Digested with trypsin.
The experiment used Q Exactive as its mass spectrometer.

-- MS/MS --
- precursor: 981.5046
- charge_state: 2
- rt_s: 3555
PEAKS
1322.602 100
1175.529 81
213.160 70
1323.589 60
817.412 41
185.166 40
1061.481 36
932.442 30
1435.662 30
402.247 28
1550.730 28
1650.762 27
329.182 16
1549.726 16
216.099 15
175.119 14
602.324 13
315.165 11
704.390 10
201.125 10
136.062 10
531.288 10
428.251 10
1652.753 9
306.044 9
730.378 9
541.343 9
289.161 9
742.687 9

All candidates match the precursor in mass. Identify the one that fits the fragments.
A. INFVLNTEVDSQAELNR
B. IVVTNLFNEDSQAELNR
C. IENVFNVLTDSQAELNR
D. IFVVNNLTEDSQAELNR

Option B. Matched b and y ions by option: 8 for A, 15 for B, 8 for C and 9 for D.

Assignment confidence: 99%
Peak annotations: 175.119 = y1, 289.161 = y2, 402.247 = y3, 531.288 = y4, 602.324 = y5, 730.378 = y6, 817.412 = y7, 932.442 = y8, 1061.481 = y9, 1175.529 = y10, 1322.602 = y11, 1435.662 = y12, 1549.726 = y13, 1650.762 = y14, 213.160 = b2, 185.166 = a2, 201.125 = VT internal, 216.099 = TN internal, 315.165 = VTN internal, 329.182 = TNL internal, 428.251 = VTNL internal, 1550.730 = y13 13C